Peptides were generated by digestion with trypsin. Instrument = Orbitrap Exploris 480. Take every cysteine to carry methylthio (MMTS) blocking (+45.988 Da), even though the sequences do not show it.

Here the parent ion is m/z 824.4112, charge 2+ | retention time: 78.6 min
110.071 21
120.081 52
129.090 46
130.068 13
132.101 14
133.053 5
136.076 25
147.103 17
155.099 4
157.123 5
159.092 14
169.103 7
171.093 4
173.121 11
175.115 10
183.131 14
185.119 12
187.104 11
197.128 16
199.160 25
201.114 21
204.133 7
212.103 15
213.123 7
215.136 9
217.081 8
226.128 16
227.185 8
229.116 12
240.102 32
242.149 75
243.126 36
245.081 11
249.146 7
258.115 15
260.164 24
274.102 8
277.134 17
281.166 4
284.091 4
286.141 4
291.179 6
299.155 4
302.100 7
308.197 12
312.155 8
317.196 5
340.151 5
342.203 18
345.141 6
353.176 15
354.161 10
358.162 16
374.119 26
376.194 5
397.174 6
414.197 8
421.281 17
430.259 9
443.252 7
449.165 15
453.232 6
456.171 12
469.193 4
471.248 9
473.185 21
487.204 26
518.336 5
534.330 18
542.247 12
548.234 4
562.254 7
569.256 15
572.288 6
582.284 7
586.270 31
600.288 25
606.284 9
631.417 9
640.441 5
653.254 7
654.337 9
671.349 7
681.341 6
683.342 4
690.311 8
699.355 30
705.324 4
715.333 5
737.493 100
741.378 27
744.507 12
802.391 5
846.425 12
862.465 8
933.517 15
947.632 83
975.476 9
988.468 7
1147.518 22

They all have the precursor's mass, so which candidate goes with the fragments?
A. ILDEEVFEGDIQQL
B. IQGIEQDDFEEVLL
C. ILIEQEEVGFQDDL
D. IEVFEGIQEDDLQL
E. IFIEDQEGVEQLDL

Answer A: ILDEEVFEGDIQQL. The b and y ion matches total 10 for A, 2 for B, 1 for C, 3 for D and 1 for E.

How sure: 98%
Ion assignments: {"120.081": "immonium F", "132.101": "y1", "242.149": "y2-H2O", "260.164": "y2", "342.203": "b3", "443.252": "a4", "453.232": "b4-H2O", "471.248": "b4", "582.284": "b5-H2O", "600.288": "b5", "681.341": "b6-H2O", "699.355": "b6", "802.391": "y7", "846.425": "b7", "975.476": "b8", "1147.518": "b10"}